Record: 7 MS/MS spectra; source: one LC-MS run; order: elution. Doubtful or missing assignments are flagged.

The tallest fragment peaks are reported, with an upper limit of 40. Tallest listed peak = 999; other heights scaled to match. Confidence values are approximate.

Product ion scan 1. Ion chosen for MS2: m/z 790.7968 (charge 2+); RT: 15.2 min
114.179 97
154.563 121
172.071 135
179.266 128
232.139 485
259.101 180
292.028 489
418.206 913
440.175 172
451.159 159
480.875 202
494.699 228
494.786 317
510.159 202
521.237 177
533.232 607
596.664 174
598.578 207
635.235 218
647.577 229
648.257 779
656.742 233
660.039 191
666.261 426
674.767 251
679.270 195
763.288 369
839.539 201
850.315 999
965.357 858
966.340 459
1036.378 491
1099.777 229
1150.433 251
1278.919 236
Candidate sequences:
1. GGGSGNNADSDDDGEGR isolated at M+1, 0.99
Molecular formula: C56H86N22O32 | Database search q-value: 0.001 | Protein match: Transcription termination factor Rho (rho, I7G6F1) | Species: Mycolicibacterium smegmatis | Precursor neutral mass: 1579.579 Da (M+1 peak)
Ion assignments:
114.179 97 none
154.563 121 none
172.071 135 b3
179.266 128 none
232.139 485 y2
259.101 180 b4
292.028 489 none
418.206 913 y4
440.175 172 none
451.159 159 none
480.875 202 none
494.699 228 none
494.786 317 none
510.159 202 none
521.237 177 none
533.232 607 y5
596.664 174 none
598.578 207 none
635.235 218 none
647.577 229 none
648.257 779 y6
656.742 233 none
660.039 191 none
666.261 426 none
674.767 251 none
679.270 195 none
763.288 369 y7
839.539 201 none
850.315 999 y8
965.357 858 y9
966.340 459 none
1036.378 491 y10
1099.777 229 none
1150.433 251 y11
1278.919 236 none

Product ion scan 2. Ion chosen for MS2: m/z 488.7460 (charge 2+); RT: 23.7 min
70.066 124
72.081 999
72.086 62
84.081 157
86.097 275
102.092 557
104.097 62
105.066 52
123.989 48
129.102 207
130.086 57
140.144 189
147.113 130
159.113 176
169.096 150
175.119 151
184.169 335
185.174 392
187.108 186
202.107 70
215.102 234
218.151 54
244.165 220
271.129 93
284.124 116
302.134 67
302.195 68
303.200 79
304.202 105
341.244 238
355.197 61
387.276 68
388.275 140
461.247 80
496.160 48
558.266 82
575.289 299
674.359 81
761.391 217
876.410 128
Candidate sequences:
1. VDSVNTANR isolated at M+1, 0.99
Molecular formula: C38H66N14O16 | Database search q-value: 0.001 | Protein match: Large ribosomal subunit protein uL23 (rplW, A0QSD3) | Species: Mycolicibacterium smegmatis | Precursor neutral mass: 975.477 Da (M+1 peak)
Ion assignments:
70.066 124 none
72.081 999 imm. V
72.086 62 none
84.081 157 none
86.097 275 none
102.092 557 none
104.097 62 none
105.066 52 none
123.989 48 none
129.102 207 none
130.086 57 none
140.144 189 none
147.113 130 none
159.113 176 none
169.096 150 none
175.119 151 y1
184.169 335 none
185.174 392 none
187.108 186 a2
202.107 70 none
215.102 234 b2
218.151 54 none
244.165 220 none
271.129 93 none
284.124 116 b3-H2O
302.134 67 b3
302.195 68 none
303.200 79 none
304.202 105 none
341.244 238 none
355.197 61 none
387.276 68 none
388.275 140 none
461.247 80 y4
496.160 48 none
558.266 82 y5-NH3
575.289 299 y5
674.359 81 y6
761.391 217 y7
876.410 128 y8

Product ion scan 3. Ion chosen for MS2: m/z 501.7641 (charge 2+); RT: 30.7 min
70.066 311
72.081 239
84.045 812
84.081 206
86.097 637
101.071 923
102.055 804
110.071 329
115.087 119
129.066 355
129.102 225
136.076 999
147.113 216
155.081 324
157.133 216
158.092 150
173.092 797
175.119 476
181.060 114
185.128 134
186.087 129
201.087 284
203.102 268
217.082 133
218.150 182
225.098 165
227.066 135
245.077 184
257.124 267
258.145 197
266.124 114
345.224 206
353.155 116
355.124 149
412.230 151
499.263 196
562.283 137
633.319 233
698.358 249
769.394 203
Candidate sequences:
1. AGQIAAASN[Deamidated]AK, 0.80
Precursor neutral mass: 1001.514 Da
Ion assignments:
70.066 311 none
72.081 239 none
84.045 812 imm. Q-NH3
84.081 206 imm. K-NH3
86.097 637 imm. L/I
101.071 923 a2
102.055 804 none
110.071 329 none
115.087 119 none
129.066 355 b2
129.102 225 y1-H2O
136.076 999 none
147.113 216 y1
155.081 324 none
157.133 216 none
158.092 150 none
173.092 797 none
175.119 476 none
181.060 114 none
185.128 134 none
186.087 129 none
201.087 284 none
203.102 268 none
217.082 133 none
218.150 182 y2
225.098 165 none
227.066 135 none
245.077 184 none
257.124 267 b3
258.145 197 none
266.124 114 none
345.224 206 none
353.155 116 none
355.124 149 none
412.230 151 none
499.263 196 none
562.283 137 y6
633.319 233 y7
698.358 249 none
769.394 203 none

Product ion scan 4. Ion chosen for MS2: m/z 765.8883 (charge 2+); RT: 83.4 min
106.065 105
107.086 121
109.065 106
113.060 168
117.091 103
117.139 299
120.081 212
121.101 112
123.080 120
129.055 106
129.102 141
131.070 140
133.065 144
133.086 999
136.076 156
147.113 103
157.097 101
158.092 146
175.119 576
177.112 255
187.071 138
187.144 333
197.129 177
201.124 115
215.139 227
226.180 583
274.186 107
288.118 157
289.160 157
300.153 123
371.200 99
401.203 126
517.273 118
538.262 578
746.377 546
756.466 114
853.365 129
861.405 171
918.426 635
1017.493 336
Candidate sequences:
1. LTEGLVGN[Deamidated]GTIGEGGR, 0.99
Molecular formula: C63H107N19O25 | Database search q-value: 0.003 | Protein match: 3-oxoacyl-acyl-carrier protein reductase FabG4 (fabG4, I7G1P3) | Species: Mycolicibacterium smegmatis | Precursor neutral mass: 1529.762 Da
Ion assignments:
106.065 105 none
107.086 121 none
109.065 106 none
113.060 168 none
117.091 103 none
117.139 299 none
120.081 212 none
121.101 112 none
123.080 120 none
129.055 106 none
129.102 141 none
131.070 140 none
133.065 144 none
133.086 999 none
136.076 156 none
147.113 103 none
157.097 101 none
158.092 146 y1-NH3
175.119 576 y1
177.112 255 none
187.071 138 none
187.144 333 a2
197.129 177 b2-H2O
201.124 115 none
215.139 227 b2
226.180 583 none
274.186 107 none
288.118 157 internal TEG
289.160 157 y3
300.153 123 internal EGL
371.200 99 none
401.203 126 b4
517.273 118 none
538.262 578 none
746.377 546 y8
756.466 114 none
853.365 129 none
861.405 171 y9
918.426 635 y10
1017.493 336 y11

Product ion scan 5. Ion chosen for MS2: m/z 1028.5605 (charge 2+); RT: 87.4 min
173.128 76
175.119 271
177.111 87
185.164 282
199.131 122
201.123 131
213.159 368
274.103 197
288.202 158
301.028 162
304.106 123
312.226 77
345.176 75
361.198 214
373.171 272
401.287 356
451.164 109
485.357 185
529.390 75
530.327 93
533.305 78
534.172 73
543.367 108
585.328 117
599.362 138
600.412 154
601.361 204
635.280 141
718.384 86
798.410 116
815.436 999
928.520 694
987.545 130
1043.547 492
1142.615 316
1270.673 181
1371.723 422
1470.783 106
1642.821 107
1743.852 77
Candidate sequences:
1. IVVTGDVTQVDLPGGATSGLR isolated at M+1, 0.99
Molecular formula: C88H151N25O31 | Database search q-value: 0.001 | Protein match: PhoH-like protein (MSMEG_4497, A0R0T1) | Species: Mycolicibacterium smegmatis | Precursor neutral mass: 2055.106 Da (M+1 peak)
Ion assignments:
173.128 76 internal VT-CO
175.119 271 y1
177.111 87 none
185.164 282 a2
199.131 122 none
201.123 131 internal VT
213.159 368 b2
274.103 197 internal TGD
288.202 158 y2
301.028 162 none
304.106 123 none
312.226 77 b3
345.176 75 none
361.198 214 none
373.171 272 internal VTGD
401.287 356 none
451.164 109 none
485.357 185 none
529.390 75 none
530.327 93 none
533.305 78 y5
534.172 73 none
543.367 108 none
585.328 117 b6
599.362 138 none
600.412 154 none
601.361 204 none
635.280 141 none
718.384 86 y8
798.410 116 y9-NH3
815.436 999 y9
928.520 694 y10
987.545 130 none
1043.547 492 y11
1142.615 316 y12
1270.673 181 y13
1371.723 422 y14
1470.783 106 y15
1642.821 107 none
1743.852 77 none

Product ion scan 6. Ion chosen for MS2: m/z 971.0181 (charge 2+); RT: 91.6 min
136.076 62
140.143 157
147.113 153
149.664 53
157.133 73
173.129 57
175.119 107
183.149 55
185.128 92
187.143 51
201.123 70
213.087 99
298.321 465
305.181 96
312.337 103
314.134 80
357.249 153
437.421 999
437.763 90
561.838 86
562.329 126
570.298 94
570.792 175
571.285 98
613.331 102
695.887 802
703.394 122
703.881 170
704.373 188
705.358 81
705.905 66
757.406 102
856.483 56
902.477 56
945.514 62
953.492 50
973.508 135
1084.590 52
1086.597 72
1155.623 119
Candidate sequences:
1. LATPDTSVADLVGDIDPIK isolated at M+1, 0.90
Molecular formula: C85H142N20O31 | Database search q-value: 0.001 | Precursor neutral mass: 1940.022 Da (M+1 peak)
Ion assignments:
136.076 62 none
140.143 157 none
147.113 153 y1
149.664 53 none
157.133 73 a2
173.129 57 none
175.119 107 none
183.149 55 none
185.128 92 b2
187.143 51 none
201.123 70 none
213.087 99 none
298.321 465 none
305.181 96 none
312.337 103 none
314.134 80 none
357.249 153 y3
437.421 999 none
437.763 90 none
561.838 86 none
562.329 126 none
570.298 94 none
570.792 175 none
571.285 98 none
613.331 102 none
695.887 802 none
703.394 122 none
703.881 170 none
704.373 188 none
705.358 81 none
705.905 66 none
757.406 102 y7
856.483 56 y8
902.477 56 none
945.514 62 none
953.492 50 none
973.508 135 none
1084.590 52 y10
1086.597 72 none
1155.623 119 y11

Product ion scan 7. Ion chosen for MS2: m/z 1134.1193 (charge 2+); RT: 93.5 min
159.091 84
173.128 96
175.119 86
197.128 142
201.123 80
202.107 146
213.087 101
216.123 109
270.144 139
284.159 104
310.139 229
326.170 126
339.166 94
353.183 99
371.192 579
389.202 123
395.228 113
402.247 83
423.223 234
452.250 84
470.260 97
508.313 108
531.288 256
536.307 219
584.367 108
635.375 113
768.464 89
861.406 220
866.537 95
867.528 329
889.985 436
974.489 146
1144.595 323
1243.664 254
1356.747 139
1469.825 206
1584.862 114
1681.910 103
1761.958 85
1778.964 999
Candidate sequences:
1. SSITVPPDIIVGLLGSADENLR isolated at M+1, 0.99
Molecular formula: C99H168N26O34 | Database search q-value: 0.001 | Protein match: PhoH-like protein (MSMEG_4497, A0R0T1) | Species: Mycolicibacterium smegmatis | Precursor neutral mass: 2266.224 Da (M+1 peak)
Ion assignments:
159.091 84 none
173.128 96 internal SI-CO
175.119 86 y1
197.128 142 internal VP
201.123 80 internal SI
202.107 146 none
213.087 101 internal PD
216.123 109 none
270.144 139 b3-H2O
284.159 104 none
310.139 229 internal PPD
326.170 126 internal PDI
339.166 94 none
353.183 99 none
371.192 579 b4-H2O
389.202 123 b4
395.228 113 internal TVPP
402.247 83 y3
423.223 234 internal PPDI
452.250 84 none
470.260 97 b5-H2O
508.313 108 none
531.288 256 y4
536.307 219 internal PPDII
584.367 108 none
635.375 113 internal PPDIIV
768.464 89 none
861.406 220 y8
866.537 95 none
867.528 329 none
889.985 436 y17++
974.489 146 y9
1144.595 323 y11
1243.664 254 y12
1356.747 139 y13
1469.825 206 y14
1584.862 114 y15
1681.910 103 y16
1761.958 85 none
1778.964 999 y17

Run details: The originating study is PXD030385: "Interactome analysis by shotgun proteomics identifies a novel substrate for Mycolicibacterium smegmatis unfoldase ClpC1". The sample originates from Mycolicibacterium smegmatis MC2 155. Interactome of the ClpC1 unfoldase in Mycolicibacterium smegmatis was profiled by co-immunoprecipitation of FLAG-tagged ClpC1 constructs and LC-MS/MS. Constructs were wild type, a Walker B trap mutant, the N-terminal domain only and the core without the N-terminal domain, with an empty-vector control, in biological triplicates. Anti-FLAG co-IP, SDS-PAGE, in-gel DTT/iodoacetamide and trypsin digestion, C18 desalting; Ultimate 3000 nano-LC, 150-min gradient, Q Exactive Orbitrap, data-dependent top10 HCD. Sample conditions: strain: MC2155; treatment: anti-FLAG co-immunoprecipitation. Cleavage enzyme: trypsin. Spectra were acquired on Q Exactive.